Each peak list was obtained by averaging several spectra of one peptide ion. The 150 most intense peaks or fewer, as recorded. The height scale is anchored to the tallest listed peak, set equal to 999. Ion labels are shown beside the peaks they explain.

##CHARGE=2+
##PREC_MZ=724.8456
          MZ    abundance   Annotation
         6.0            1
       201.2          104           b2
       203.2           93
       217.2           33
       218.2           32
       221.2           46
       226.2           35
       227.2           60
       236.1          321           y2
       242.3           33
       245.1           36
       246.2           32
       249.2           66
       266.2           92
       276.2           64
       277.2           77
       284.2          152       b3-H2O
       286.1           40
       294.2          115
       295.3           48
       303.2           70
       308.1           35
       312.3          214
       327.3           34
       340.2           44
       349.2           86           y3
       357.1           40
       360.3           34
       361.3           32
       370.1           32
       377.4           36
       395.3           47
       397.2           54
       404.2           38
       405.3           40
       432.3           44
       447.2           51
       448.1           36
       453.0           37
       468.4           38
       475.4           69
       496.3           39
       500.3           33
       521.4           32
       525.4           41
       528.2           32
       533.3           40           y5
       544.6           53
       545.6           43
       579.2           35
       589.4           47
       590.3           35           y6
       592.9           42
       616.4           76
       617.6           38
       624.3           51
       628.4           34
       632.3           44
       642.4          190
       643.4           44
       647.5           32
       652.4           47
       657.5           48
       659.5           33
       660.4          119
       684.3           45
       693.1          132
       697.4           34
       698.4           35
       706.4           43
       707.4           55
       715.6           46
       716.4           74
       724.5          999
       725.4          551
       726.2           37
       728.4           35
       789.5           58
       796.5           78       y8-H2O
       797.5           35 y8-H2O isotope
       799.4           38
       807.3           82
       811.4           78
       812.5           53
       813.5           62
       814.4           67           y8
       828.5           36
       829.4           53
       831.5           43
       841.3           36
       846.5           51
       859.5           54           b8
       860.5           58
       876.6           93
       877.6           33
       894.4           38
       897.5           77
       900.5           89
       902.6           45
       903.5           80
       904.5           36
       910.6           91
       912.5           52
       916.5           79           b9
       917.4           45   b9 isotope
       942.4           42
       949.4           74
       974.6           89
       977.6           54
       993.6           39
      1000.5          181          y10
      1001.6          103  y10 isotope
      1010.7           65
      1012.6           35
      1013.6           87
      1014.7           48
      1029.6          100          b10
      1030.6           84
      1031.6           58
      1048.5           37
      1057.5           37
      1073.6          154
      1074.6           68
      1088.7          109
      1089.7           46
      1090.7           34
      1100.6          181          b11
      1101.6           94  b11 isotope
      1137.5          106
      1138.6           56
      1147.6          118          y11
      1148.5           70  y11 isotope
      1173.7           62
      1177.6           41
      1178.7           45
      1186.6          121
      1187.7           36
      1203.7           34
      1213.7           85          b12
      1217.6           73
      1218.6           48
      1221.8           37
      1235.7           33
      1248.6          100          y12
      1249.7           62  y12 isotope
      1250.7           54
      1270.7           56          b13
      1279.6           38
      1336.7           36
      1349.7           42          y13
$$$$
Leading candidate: VTTFGESHGLALGC[+57.0215], probability 99%
Modifications: carbamidomethylation on C14
Formula: C62H97N17O21S
Calculated monoisotopic mass: 1447.6766 Da
Bonds covered: 11 of 13
Stretches of unproven order: G5-E6, S7-H8

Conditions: The biological source of the sample is Escherichia coli. MS2 fragmentation method: HCD. Fragment tolerance: 0.5 m/z.